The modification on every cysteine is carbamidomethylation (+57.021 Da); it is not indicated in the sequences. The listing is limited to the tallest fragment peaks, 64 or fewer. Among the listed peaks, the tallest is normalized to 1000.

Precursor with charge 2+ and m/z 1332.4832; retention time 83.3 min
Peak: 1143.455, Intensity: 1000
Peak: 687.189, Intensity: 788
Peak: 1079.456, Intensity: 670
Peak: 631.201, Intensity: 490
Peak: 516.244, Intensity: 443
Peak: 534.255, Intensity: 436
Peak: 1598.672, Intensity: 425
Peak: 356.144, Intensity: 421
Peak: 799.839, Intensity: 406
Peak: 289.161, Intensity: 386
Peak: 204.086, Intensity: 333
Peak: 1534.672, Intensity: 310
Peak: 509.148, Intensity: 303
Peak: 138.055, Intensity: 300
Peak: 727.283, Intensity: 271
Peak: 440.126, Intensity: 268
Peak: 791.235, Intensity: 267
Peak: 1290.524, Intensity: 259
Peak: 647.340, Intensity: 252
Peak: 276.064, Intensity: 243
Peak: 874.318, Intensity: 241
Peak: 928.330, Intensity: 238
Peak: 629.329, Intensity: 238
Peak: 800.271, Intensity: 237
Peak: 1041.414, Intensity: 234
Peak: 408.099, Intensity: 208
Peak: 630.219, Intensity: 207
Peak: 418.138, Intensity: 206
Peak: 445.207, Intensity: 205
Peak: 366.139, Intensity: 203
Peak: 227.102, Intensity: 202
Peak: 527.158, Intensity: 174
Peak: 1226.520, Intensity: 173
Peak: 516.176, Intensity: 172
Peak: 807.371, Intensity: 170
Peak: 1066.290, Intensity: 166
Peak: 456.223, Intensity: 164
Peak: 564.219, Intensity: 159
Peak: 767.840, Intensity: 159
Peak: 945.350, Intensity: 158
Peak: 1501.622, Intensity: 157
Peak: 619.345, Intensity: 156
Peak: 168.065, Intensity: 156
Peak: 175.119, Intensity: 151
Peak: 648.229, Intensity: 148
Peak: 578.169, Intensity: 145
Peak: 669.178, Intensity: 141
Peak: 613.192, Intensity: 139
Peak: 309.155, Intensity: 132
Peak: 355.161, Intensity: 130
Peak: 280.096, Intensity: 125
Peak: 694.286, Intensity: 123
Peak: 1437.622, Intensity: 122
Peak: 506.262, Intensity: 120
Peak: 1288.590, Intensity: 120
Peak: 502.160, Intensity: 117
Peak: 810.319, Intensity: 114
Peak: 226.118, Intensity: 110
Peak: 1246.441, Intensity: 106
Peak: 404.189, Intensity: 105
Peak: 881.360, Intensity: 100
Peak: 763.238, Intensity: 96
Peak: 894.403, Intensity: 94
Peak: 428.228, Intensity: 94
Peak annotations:
175.12 y1 +R
289.16 y2 +N
404.19 y3 +D
564.22 y4 +C
727.28 y5 +Y
874.32 y6 +M(+15.99)
945.35 y7 +A
1143.46 y9 +PT
1290.52 y10 +F
1501.62 y12 +PN
1598.67 y13 +P
799.84 y13++
276.06 b2 +DC
502.16 b4 +PQ(+0.98)
631.20 b5 +E
791.24 b6 +C
1066.29 b8 +DC
810.32 y6-CH4SO
881.36 y7-CH4SO
928.33 y7-NH3
1079.46 y9-CH4SO
1226.52 y10-CH4SO
1437.62 y12-CH4SO
1534.67 y13-CH4SO
767.84 y13-CH4SO++
613.19 b5-H2O
763.24 a6
309.16 internal PPN
356.14 internal PQ(+0.98)E
456.22 internal PPNF
516.18 internal CPQ(+0.98)E
Ranking:
1. DCPQ(+0.98)ECDCPPNFPTAM(+15.99)YCDNR (very high)
Calculated mass: 2662.9491 Da | Precursor error: +1.0 ppm | Share of listed intensity explained: 53% | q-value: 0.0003 | Source protein: Fibromodulin (FMOD, Q06828) | Residues: 75-95 | Observed mass: 2662.952 Da | Order not fixed by the main ion series: D1-C2, P3-Q4, D7-C8, P10-N11, P13-T14

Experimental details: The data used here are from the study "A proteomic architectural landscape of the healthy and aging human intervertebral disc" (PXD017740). Species: Homo sapiens. Conditions of this sample: material: intervertebral disc; extract: 4M guanidine hydrochloride extract, tryptic peptides; fraction: high pH reversed-phase fraction 2. Digest: trypsin. How were the spectra acquired? On Orbitrap Fusion Lumos, using HCD.